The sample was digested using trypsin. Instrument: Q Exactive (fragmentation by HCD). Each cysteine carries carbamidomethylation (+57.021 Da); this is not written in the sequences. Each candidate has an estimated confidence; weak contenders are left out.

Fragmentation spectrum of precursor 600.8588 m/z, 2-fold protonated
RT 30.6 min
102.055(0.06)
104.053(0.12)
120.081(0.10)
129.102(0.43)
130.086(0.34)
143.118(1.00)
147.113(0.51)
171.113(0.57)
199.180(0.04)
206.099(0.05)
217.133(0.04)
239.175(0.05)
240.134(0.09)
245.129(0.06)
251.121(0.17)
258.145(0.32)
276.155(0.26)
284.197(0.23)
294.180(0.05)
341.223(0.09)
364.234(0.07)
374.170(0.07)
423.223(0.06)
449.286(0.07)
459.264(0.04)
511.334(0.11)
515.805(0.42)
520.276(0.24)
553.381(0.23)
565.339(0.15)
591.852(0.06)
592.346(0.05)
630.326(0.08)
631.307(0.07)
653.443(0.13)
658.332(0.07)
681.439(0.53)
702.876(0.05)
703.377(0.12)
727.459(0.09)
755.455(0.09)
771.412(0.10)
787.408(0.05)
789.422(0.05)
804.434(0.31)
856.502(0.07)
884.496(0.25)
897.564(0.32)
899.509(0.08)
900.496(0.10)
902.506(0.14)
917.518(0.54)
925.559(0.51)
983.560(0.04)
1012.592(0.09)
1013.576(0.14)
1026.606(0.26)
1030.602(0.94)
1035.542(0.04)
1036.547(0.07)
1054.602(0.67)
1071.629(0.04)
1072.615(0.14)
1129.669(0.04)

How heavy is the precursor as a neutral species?
In daltons, 1199.703, from (m/z − 1.00728) × 2.

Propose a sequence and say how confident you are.
- AVLLRQPFEK (confidence 99%)

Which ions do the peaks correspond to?
102.06 is immonium E, 120.08 is immonium F, 129.10 is y_1-18, 130.09 is y_1-17, 143.12 is a_2, 147.11 is y_1, 171.11 is b_2, 217.13 is internal PF-28, 245.13 is internal PF, 258.15 is y_2-18, 276.16 is y_2, 284.20 is b_3, 341.22 is b_6^2, 374.17 is internal PFE, 423.22 is y_3, 459.26 is y_7^2, 511.33 is internal LLRQ, 515.81 is y_8^2, 520.28 is y_4, 553.38 is b_5, 565.34 is y_9^2, 591.85 is parent-18^2, 592.35 is parent-17^2, 630.33 is y_5-18, 631.31 is y_5-17, 653.44 is a_6, 681.44 is b_6, 787.41 is y_6-17, 804.43 is y_6, 897.56 is a_8, 899.51 is y_7-18, 900.50 is y_7-17, 917.52 is y_7, 925.56 is b_8, 1012.59 is y_8-18, 1013.58 is y_8-17, 1026.61 is a_9, 1030.60 is y_8, 1054.60 is b_9, 1129.67 is y_9

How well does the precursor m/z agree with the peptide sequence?
The calculated m/z equals 600.8586; accordingly, the error equals +0.3 ppm.